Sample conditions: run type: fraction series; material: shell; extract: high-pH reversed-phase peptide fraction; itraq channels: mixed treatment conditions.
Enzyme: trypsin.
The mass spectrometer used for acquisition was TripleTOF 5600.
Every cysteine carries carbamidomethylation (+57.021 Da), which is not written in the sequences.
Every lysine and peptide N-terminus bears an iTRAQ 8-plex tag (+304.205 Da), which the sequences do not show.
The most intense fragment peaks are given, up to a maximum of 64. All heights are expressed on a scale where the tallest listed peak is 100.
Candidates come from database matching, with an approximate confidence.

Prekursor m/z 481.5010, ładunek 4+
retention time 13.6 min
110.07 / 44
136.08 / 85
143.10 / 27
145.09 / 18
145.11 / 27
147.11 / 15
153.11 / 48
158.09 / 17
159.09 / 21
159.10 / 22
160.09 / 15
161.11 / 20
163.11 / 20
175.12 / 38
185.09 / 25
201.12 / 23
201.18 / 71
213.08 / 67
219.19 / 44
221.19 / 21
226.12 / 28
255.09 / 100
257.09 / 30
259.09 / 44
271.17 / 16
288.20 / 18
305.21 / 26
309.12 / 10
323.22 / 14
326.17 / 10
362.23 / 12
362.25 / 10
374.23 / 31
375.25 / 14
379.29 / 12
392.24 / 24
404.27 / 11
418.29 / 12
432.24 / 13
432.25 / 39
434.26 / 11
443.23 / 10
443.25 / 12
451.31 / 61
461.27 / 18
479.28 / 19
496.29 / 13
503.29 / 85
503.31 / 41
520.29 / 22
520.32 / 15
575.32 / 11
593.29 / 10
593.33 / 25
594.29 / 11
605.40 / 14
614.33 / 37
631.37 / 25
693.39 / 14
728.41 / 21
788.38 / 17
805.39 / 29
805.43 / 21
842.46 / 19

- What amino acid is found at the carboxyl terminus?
  The residue is arginine (R).

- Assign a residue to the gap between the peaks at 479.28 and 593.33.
  The two peaks differ by 114.05; this matches asparagine (N), residue mass 114.04.

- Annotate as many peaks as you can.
  175.12 -> y1, 288.20 -> y2, 432.25 -> y4, 503.29 -> y5, 728.41 -> y7, 842.46 -> y8, 392.24 -> b1, 479.28 -> b2, 593.33 -> b3, 805.39 -> b5, 158.09 -> y1-NH3, 271.17 -> y2-NH3, 614.33 -> y6-NH3, 461.27 -> b2-H2O, 575.32 -> b3-H2O, 788.38 -> b5-NH3, 136.08 -> immonium Y, 305.21 -> whole tag

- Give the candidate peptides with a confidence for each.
  SSNPDIYNPQAGSLR - 0.99

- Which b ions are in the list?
  b1, b2, b3 and b5.

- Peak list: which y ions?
  y1, y2, y4, y5, y7 and y8.

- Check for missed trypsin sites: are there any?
  The peptide contains none.